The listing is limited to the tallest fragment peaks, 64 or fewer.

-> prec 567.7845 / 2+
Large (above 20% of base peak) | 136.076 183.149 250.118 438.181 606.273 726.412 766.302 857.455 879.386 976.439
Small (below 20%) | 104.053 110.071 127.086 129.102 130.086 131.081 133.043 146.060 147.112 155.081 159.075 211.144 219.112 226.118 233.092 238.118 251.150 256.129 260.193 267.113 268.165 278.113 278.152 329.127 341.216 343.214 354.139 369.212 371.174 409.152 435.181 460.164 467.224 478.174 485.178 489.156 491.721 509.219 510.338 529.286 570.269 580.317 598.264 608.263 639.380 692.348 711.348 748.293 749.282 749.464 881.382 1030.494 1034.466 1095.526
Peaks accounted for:
mz,ion
104.05,M immonium
110.07,H immonium
129.10,y1-H2O
130.09,y1-NH3
136.08,Y immonium
147.11,y1
250.12,a2
260.19,y2
278.11,b2
354.14,internal-SEH
409.15,b3
467.22,internal-SEHL
478.17,b4-H2O
485.18,internal-MSEH
510.34,y4
639.38,y5
726.41,y6
857.46,y7
Peptide: NYMSEHLLK [0.99]
Monoisotopic mass: 1133.5539 Da
Precursor error: +0.5 ppm
Intensity explained: 32%
Bond coverage: 6 of 8
Measured neutral mass: 1133.554 Da
Probably co-isolated: TGPLC[Carbamidomethyl]PAC[Carbamidomethyl]MK/2 at m/z 567.76, with b2 159.08, b3 256.13, y2 278.15, b4 369.21, y3 438.18, y4 509.22, y5 606.27, y6 766.30, y7 879.39, y8 976.44

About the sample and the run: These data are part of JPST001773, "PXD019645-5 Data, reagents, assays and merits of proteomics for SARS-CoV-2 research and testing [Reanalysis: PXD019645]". The digest was prepared with trypsin. Acquisition was done on Orbitrap Fusion Lumos.